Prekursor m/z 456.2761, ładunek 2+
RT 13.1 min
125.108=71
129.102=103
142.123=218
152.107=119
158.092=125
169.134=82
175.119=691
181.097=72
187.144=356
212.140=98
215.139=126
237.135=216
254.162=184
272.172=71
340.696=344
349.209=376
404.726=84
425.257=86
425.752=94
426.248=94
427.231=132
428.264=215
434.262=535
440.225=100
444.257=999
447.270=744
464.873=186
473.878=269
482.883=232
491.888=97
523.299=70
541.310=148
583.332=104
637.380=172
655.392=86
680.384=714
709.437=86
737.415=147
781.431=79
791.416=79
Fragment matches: 444.257 -> y4 | 447.270 -> parent-H2O^2+ | 680.384 -> y6-NH3 | 175.119 -> y1 | 349.209 -> y6^2+ | 187.144 -> a2 | 340.696 -> y6-NH3^2+ | 254.162 -> PR internal | 427.231 -> y4-NH3 | 215.139 -> b2 | 158.092 -> y1-NH3 | 583.332 -> y5-NH3 | 426.248 -> y4-H2O | 781.431 -> y7-NH3 | 523.299 -> PRPAT internal
Ranked matches:
1. LTPRPATR 90%
Formula: C39H70N14O11
Calculated monoisotopic mass: 910.5348 Da
Mass error: +3.1 ppm
Matched intensity: 58%
Bond coverage: 3 of 7
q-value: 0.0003
From protein: Nuclear pore complex protein Nup98-Nup96 (NUP98, P52948)
Location: 552-559
Species: Homo sapiens
Neutral mass: 910.538 Da

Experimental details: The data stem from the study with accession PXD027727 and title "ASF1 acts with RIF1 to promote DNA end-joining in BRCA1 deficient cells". Sample species: Homo sapiens. Sample conditions: strain: HEK293T; material: cells; genotype: overexpression of SFB-tagged ASF1A; treatment: bait: SFB-ASF1A; extract: tandem affinity purification. Protein digestion was performed with trypsin. The instrument was Q Exactive HF, and the fragmentation method was HCD.